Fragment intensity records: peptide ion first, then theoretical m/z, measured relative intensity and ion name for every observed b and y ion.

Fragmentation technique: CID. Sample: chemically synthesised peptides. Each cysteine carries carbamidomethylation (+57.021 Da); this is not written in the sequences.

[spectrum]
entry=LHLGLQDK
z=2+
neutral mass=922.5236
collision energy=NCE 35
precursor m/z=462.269
251.150 64.0 "b2", 252.145 6.0 "y4++", 262.140 3.0 "y2", 364.234 29.0 "b3", 390.198 1.0 "y3",
405.727 47.0 "y7++", 421.256 1.0 "b4", 503.282 3.0 "y4", 534.340 2.0 "b5", 560.304 41.0 "y5",
662.398 3.0 "b6", 673.388 100.0 "y6", 777.425 5.0 "b7", 810.447 2.0 "y7"

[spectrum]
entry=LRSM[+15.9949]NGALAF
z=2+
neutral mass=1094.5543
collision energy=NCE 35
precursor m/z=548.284
166.086 6.0 "y1", 237.123 14.0 "y2", 270.192 3.0 "b2", 350.207 3.0 "y3", 373.684 1.0 "b7++",
421.245 2.0 "y4", 430.226 13.0 "b8++", 465.745 100.0 "b9++", 504.260 3.0 "b4", 618.303 2.0 "b5",
675.324 1.0 "b6", 746.361 11.0 "b7", 826.376 5.0 "y8", 859.445 31.0 "b8", 930.483 15.0 "b9"

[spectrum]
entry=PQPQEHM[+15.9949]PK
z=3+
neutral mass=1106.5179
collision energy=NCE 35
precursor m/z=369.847
147.113 1.0 "y1", 226.119 39.0 "b2", 244.166 3.0 "y2", 264.634 8.0 "y4++", 329.155 2.0 "y5++",
359.169 6.0 "b6++", 391.201 4.0 "y3", 393.184 2.0 "y6++", 432.687 12.0 "b7++", 441.711 100.0 "y7++",
451.230 2.0 "b4", 481.213 3.0 "b8++", 505.740 3.0 "y8++", 528.260 5.0 "y4", 580.273 3.0 "b5",
657.302 4.0 "y5"

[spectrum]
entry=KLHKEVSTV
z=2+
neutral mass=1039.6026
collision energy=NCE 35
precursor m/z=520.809
219.134 11.6 "y2", 242.186 9.5 "b2", 306.166 4.2 "y3", 368.229 2.1 "b6++", 379.245 14.7 "b3",
400.219 26.3 "y7++", 405.234 5.3 "y4", 411.745 48.4 "b7++", 456.761 30.5 "y8++", 462.269 100.0 "b8++",
507.340 13.7 "b4", 534.277 2.1 "y5", 636.383 4.2 "b5", 662.372 20.0 "y6", 735.451 21.1 "b6",
799.431 41.1 "y7", 822.483 16.8 "b7", 912.515 15.8 "y8", 923.531 2.1 "b8"

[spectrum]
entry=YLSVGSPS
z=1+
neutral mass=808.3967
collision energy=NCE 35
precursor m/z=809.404
277.155 4.3 "b2", 290.135 6.5 "y3", 347.156 6.5 "y4", 364.187 4.3 "b3", 446.225 19.6 "y5",
463.255 6.5 "b4", 520.277 8.7 "b5", 533.257 47.8 "y6", 607.309 100.0 "b6", 704.361 6.5 "b7"

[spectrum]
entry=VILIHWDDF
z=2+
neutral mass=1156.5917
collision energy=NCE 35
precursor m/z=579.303
166.086 2.0 "y1", 213.160 20.0 "b2", 281.113 9.0 "y2", 326.244 9.0 "b3", 396.140 1.0 "y3",
439.328 5.0 "b4", 473.227 8.0 "y7++", 496.764 18.0 "b8++", 529.769 4.0 "y8++", 719.278 16.0 "y5",
762.466 4.0 "b6", 832.362 19.0 "y6", 877.493 17.0 "b7", 945.446 100.0 "y7", 992.520 33.0 "b8",
1058.531 3.0 "y8"

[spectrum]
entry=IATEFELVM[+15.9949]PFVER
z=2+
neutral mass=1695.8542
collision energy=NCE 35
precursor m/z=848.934
304.162 5.0 "y2", 403.230 4.0 "y3", 415.219 2.0 "b4", 550.298 2.0 "y4", 562.287 3.0 "b5",
641.829 2.0 "y10++", 647.351 100.0 "y5", 691.330 10.0 "b6", 756.874 6.0 "y12++", 792.392 1.0 "y13++",
794.387 90.0 "y6", 804.414 17.0 "b7", 893.455 45.0 "y7", 903.482 29.0 "b8", 1006.539 26.0 "y8",
1050.518 47.0 "b9", 1135.582 18.0 "y9", 1282.650 11.0 "y10", 1294.639 4.0 "b11", 1393.707 10.0 "b12",
1411.693 1.0 "y11", 1522.750 2.0 "b13"